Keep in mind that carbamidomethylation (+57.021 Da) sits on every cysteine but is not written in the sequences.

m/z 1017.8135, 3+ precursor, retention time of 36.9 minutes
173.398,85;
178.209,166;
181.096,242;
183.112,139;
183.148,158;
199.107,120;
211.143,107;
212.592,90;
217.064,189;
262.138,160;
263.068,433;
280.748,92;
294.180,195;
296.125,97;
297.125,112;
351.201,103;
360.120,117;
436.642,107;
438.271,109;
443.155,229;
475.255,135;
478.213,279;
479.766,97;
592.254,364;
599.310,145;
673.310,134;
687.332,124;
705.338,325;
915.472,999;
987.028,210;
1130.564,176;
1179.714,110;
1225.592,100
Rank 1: M(ox)DPTLYGQVSNLKDDEVSQPLLNTDDK
Certainty: highly likely, 90%
Chemical formula: C129H207N33O50S
Precursor error: -6.7 ppm
Share of listed intensity explained: 65%
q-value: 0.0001
Measured neutral mass: 3050.419 Da
Peak identities: 915.47: y(8); 263.07: b(2); 592.25: y(5); 705.34: y(6); 478.21: y(4); 181.10: internal-PT-H2O; 443.16: b(4)-H2O; 1130.56: y(10); 262.14: y(2); 183.15: internal-PL-CO; 475.26: internal-PTLY; 687.33: y(6)-H2O; 199.11: internal-PT; 360.12: b(3); 438.27: internal-PLLN; 211.14: internal-PL

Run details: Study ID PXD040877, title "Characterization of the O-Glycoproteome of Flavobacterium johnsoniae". Sample species: Flavobacterium johnsoniae UW101. Recorded for this sample: strain: UW101; material: soluble fraction; extract: SDS-PAGE gel bands, trypsin digest. Proteolytic enzyme: trypsin. Data were collected on Orbitrap Fusion Lumos.